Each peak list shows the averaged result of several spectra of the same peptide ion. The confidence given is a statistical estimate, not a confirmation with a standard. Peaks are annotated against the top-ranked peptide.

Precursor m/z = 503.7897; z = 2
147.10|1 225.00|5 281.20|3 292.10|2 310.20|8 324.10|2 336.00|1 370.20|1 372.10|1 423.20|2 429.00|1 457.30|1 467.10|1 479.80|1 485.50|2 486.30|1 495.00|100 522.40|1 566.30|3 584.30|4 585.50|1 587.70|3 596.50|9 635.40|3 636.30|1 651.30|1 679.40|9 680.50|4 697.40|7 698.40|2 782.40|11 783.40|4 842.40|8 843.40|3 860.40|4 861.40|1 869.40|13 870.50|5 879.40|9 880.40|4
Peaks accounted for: 147.10 y1 +K; 310.20 y2 +Y; 423.20 y3 +I; 635.40 y5 +IV; 782.40 y6 +F; 869.40 y7 +S; 225.00 b2 +HS; 584.30 b5 +FIV; 697.40 b6 +I; 860.40 b7 +Y; 566.30 b5-H2O; 679.40 b6-H2O; 842.40 b7-H2O; 495.00 prec-H2O++; 636.30 y5 isotope; 680.50 b6-H2O isotope; 698.40 b6 isotope; 783.40 y6 isotope; 861.40 b7 isotope; 870.50 y7 isotope
Likeliest peptide: HSFIVIYK - high, 99%
Mods: none | Molecular formula: C50H75N11O11 | Monoisotopic mass: 1005.5648 Da | Intensity explained: 80% | Bonds covered: 6 of 7 | Protein: Farnesyl pyrophosphate synthase (fps1, O14230)

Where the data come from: Taxon: Schizosaccharomyces pombe. Fragmentation type: CID. MS2 resolution: low (0.5 m/z tolerance).